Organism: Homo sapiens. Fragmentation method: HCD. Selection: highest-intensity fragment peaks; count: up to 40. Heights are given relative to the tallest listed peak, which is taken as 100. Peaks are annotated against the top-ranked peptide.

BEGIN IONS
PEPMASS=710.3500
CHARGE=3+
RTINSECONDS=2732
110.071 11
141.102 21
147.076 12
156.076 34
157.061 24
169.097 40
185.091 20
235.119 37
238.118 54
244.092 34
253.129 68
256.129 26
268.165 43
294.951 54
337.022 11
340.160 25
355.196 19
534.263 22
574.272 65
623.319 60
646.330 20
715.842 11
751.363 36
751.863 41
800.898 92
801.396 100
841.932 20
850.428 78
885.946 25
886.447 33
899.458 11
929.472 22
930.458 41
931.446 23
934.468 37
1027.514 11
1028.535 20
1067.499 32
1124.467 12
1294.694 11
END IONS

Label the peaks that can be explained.
156.076 -> y1 +H, 253.129 -> y2 +P, 340.160 -> y3 +S, 574.272 -> y5 +PH, 801.396 -> y7 +VQ, 1067.499 -> y9 +HE, 715.842 -> y12^2+ +SYL, 751.363 -> y13^2+ +A, 800.898 -> y14^2+ +V, 850.428 -> y15^2+ +V, 885.946 -> y16^2+ +A, 934.468 -> y17^2+ +P, 623.319 -> y17^3+, 235.119 -> y2-H2O, 157.061 -> b2-H2O, 244.092 -> b3-H2O, 931.446 -> b10-H2O, 886.447 -> b17-H2O^2+, 147.076 -> a2, 141.102 -> int. PA-CO, 169.097 -> int. PA, 185.091 -> int. SP, 238.118 -> int. SPA-H2O, 256.129 -> int. SPA, 268.165 -> int. PAV, 355.196 -> int. SPAV, 110.071 -> imm H, 751.863 -> y13^2+ isotope

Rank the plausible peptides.
SSSPAVVASYLHEVQPHSPH
Confidence: almost certain, 99%